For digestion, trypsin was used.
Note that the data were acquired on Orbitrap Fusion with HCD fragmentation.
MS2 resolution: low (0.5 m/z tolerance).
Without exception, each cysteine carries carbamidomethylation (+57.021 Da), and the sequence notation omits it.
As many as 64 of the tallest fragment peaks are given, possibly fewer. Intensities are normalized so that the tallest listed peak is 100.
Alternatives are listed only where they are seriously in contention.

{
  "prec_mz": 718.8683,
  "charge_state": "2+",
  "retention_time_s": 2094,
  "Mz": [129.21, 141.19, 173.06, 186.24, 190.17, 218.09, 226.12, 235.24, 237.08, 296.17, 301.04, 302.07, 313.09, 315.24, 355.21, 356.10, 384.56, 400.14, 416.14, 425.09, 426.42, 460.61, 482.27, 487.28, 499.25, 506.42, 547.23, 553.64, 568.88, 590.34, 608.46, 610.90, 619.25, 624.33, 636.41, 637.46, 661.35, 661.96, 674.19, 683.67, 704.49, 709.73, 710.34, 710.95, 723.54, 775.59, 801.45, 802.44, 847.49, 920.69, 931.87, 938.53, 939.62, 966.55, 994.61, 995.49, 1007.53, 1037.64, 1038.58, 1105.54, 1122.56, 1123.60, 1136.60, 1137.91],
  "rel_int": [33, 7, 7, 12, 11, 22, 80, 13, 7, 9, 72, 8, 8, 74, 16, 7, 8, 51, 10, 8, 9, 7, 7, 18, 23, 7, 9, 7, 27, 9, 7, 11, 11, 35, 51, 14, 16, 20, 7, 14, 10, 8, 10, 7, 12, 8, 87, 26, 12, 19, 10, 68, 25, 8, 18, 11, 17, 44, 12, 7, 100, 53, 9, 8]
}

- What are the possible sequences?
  {"DGQVVHPNFQPKA": 0.99}

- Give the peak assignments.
  218.09 y2 +KA
315.24 y3 +P
590.34 y5 +FQ
704.49 y6 +N
801.45 y7 +P
938.53 y8 +H
1037.64 y9 +V
1136.60 y10 +V
568.88 y10^2
661.35 y12^2 +GQ
173.06 b2 +DG
301.04 b3 +Q
400.14 b4 +V
499.25 b5 +V
636.41 b6 +H
847.49 b8 +PN
994.61 b9 +F
1122.56 b10 +Q
482.27 b5-NH3
619.25 b6-NH3
1105.54 b10-NH3
608.46 a6
966.55 a9
637.46 b6+i
802.44 y7+i
939.62 y8+i
995.49 b9+i
1038.58 y9+i
1123.60 b10+i

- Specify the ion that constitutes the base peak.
  That's b10 at m/z 1122.56, in other words the first 10 residues (DGQVVHPNFQ), charge 1+.